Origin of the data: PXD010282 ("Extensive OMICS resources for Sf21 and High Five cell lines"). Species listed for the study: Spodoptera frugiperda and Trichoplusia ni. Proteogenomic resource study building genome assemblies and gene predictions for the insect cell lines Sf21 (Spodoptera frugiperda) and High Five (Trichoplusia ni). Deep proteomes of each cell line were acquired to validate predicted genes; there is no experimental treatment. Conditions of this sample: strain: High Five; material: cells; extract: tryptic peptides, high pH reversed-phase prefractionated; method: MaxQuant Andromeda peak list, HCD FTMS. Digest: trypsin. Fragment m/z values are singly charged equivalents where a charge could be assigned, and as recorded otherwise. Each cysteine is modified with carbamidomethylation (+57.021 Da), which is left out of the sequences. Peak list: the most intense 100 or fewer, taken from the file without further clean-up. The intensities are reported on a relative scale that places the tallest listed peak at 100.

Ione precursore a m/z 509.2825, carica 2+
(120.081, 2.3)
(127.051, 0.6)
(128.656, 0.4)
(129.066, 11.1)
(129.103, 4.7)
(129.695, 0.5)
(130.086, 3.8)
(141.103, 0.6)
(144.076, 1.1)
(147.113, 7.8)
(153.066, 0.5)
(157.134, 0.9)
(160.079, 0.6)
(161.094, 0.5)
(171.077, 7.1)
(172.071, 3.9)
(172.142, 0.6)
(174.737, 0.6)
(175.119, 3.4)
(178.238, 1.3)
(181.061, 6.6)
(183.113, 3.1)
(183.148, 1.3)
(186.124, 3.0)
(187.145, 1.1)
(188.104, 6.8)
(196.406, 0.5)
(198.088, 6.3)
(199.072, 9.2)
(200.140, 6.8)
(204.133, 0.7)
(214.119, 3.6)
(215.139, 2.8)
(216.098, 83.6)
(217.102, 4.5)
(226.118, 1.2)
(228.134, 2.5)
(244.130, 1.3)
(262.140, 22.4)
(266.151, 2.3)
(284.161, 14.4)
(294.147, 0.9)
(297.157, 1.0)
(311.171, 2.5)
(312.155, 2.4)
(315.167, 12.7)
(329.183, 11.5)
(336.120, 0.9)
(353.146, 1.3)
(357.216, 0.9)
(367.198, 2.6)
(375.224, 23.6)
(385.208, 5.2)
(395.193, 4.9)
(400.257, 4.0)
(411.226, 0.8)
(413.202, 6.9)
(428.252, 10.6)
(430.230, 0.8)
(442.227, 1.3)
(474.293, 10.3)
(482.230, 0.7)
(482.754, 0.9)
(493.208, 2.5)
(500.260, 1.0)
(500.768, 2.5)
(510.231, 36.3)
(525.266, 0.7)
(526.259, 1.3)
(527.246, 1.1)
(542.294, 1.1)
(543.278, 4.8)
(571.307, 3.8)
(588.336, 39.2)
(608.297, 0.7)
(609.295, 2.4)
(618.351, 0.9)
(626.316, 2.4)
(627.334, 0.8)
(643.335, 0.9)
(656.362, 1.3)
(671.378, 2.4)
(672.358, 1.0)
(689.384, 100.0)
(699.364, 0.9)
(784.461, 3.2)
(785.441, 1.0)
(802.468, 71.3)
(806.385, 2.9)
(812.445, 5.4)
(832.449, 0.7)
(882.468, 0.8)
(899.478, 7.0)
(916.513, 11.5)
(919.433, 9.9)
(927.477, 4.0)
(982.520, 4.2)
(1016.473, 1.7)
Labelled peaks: 147.11: y1 | 262.14: y2 | 375.22: y3 | 474.29: y4 | 588.34: y5 | 689.38: y6 | 802.47: y7 | 916.51: y8 | 216.10: b2 | 329.18: b3 | 430.23: b4 | 129.10: y1-H2O | 130.09: y1-NH3 | 244.13: y2-H2O | 357.22: y3-H2O | 571.31: y5-NH3 | 671.38: y6-H2O | 672.36: y6-NH3 | 784.46: y7-H2O | 785.44: y7-NH3 | 899.48: y8-NH3 | 198.09: b2-H2O | 199.07: b2-NH3 | 311.17: b3-H2O | 312.16: b3-NH3 | 413.20: b4-NH3 | 526.26: b5-H2O | 527.25: b5-NH3 | 626.32: b6-NH3 | 188.10: a2 | 500.77: parent-NH3++ | 186.12: internal NV-CO | 187.15: internal IT-CO | 200.14: internal NI-CO | 214.12: internal NV | 215.14: internal IT | 228.13: internal NI | 297.16: internal TNV-H2O | 315.17: internal TNV | 428.25: internal ITNV | 442.23: internal NVLD | 217.10: b2 iso1
Shortlist:
1) TNITNVLDK | secure, 99%
Modified residues: none
Calculated mass: 1016.5502 Da
Error: +0.2 ppm
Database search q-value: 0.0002
Taxon: Trichoplusia ni
Neutral mass: 1016.550 Da
Residues whose order the peaks leave open: none